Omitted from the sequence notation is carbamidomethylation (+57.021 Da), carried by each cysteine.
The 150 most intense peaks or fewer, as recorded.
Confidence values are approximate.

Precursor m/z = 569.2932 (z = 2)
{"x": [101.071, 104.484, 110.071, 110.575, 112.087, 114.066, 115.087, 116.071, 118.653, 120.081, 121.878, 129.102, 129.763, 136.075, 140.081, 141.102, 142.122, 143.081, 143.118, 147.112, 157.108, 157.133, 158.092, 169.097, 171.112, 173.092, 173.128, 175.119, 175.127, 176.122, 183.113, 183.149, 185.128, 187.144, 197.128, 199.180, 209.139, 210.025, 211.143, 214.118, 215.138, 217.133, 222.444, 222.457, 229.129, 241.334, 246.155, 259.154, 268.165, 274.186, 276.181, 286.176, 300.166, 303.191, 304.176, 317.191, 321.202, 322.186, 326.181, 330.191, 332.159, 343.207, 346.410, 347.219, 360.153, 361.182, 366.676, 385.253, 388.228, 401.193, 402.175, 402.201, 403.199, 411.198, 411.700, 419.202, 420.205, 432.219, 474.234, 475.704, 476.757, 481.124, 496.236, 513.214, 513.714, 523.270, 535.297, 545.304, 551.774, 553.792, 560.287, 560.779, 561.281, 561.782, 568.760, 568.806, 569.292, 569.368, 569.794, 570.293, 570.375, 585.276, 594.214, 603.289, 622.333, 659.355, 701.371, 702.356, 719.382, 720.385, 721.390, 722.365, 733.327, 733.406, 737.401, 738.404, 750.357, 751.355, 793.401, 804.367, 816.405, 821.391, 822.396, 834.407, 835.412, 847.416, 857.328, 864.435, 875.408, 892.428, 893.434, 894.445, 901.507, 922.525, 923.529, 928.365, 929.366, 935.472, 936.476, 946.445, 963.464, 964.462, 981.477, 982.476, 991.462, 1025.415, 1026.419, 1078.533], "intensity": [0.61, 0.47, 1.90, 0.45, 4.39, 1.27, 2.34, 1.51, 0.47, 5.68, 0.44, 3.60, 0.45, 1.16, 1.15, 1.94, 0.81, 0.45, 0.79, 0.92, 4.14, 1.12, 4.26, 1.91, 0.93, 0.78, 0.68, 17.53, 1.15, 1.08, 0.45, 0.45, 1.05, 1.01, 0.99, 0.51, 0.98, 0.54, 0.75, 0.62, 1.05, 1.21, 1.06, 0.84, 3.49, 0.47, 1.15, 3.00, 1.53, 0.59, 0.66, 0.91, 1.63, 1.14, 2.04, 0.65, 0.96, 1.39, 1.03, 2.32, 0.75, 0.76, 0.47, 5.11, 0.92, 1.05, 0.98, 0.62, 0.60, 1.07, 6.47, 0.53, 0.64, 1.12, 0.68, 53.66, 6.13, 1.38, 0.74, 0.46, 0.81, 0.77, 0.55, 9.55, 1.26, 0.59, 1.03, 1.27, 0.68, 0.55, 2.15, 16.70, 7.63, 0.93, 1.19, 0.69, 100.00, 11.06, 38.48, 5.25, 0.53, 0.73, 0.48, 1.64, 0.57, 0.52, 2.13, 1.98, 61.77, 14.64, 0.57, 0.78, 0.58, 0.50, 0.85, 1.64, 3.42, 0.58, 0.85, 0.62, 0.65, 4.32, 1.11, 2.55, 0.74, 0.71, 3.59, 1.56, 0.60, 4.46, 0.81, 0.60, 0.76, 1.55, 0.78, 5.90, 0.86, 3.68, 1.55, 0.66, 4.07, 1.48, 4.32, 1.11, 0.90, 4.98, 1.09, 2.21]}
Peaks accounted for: y1 at 175.119, y2 at 246.155, y3 at 317.191, y4 at 388.228, y5 at 535.297, y6 at 622.333, y7 at 719.382, y8 at 834.407, y9 at 981.477, b2 at 304.176, b3 at 419.202, b5 at 603.289, b6 at 750.357, b7 at 821.391, b7++ at 411.198, b8 at 892.428, b9 at 963.464, y1-H2O at 157.108, y1-NH3 at 158.092, y2-NH3 at 229.129, y3-NH3 at 300.166, y7-H2O at 701.371, y7-NH3 at 702.356, y8-H2O at 816.405, b3-H2O at 401.193, b3-NH3 at 402.175, b5-H2O at 585.276, b6-NH3 at 733.327, b6-H2O++ at 366.676, b7-NH3 at 804.367, b8-NH3 at 875.408, b9-NH3 at 946.445, a2 at 276.181, a6 at 722.365, a7 at 793.401, a8 at 864.435, a9 at 935.472, precursor-H2O++ at 560.287, precursor-NH3++ at 560.779, precursor++ at 569.292, internal-AA-CO at 115.087, internal-AA at 143.081, internal-AAA at 214.118, internal-PSF at 332.159, internal-FDP at 360.153, internal-PSFA at 403.199, internal-PSFAA at 474.234, immonium R-NH3 at 112.087, immonium F at 120.081, y1 M+1 at 176.122, b7++ M+1 at 411.700, b3 M+1 at 420.205, precursor-NH3++ M+1 at 561.281, precursor-NH3++ M+2 at 561.782, precursor++ M+1 at 569.794, precursor++ M+2 at 570.293, y7 M+1 at 720.385, y7 M+2 at 721.390, b6 M+1 at 751.355, b7 M+1 at 822.396, y8 M+1 at 835.412, b8 M+1 at 893.434, b8 M+2 at 894.445, a9 M+1 at 936.476, b9 M+1 at 964.462, y9 M+1 at 982.476
Matches: {"RFDPSFAAAR": "very strong, 99%"}
Modifications: none | Molecular formula: C51H76N16O14 | Mass error: -0.7 ppm | Share of listed intensity explained: 78% | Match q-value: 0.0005 | Measured neutral mass: 1136.572 Da | Order taken from the database: none

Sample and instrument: Experimental condition: organism: Homo sapiens; material: ancient dental calculus; protein fraction: insoluble (GuHCl). Proteins were subjected to digestion with trypsin.